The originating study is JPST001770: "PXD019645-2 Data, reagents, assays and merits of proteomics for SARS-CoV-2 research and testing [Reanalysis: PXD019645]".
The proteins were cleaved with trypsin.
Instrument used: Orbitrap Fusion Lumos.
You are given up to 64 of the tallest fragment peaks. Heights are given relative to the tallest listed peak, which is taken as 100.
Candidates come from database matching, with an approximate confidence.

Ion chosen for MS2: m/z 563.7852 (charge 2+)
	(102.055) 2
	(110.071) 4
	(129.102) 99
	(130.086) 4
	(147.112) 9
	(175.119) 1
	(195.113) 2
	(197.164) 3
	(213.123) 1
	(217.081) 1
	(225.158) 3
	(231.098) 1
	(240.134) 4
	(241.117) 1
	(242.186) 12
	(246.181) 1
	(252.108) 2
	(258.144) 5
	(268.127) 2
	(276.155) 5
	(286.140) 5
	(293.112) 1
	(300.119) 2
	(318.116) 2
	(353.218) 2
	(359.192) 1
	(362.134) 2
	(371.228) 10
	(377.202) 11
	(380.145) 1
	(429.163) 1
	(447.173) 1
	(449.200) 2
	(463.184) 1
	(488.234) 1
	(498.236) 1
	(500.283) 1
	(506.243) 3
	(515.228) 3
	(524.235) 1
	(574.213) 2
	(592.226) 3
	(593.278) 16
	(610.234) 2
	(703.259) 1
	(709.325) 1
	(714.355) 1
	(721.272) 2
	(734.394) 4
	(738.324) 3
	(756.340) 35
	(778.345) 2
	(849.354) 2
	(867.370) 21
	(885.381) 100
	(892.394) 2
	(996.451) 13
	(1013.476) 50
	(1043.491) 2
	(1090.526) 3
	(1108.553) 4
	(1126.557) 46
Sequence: LKEYSETEK
Match confidence: 99%
Modified residues: none
Calculated mass: 1125.5554 Da
Precursor error: +0.4 ppm
Matched intensity: 86%
Bond coverage: 8 of 8
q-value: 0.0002
Matched peaks:
- y1, 147.112
- y2, 276.155
- y3, 377.202
- y4, 506.243
- y5, 593.278
- y6, 756.340
- y7, 885.381
- y8, 1013.476
- b2, 242.186
- b3, 371.228
- y1-H2O, 129.102
- y1-NH3, 130.086
- y2-H2O, 258.144
- y3-H2O, 359.192
- y4-H2O, 488.234
- y6-H2O, 738.324
- y7-H2O, 867.370
- y8-NH3, 996.451
- y8-H2O++, 498.236
- b2-NH3, 225.158
- b3-H2O, 353.218
- precursor, 1126.557
- int(SE), 217.081
- int(ET), 231.098
- int(EY), 293.112
- int(EYS-H2O), 362.134
- int(EYS), 380.145
- int(SETE), 447.173
- immonium E, 102.055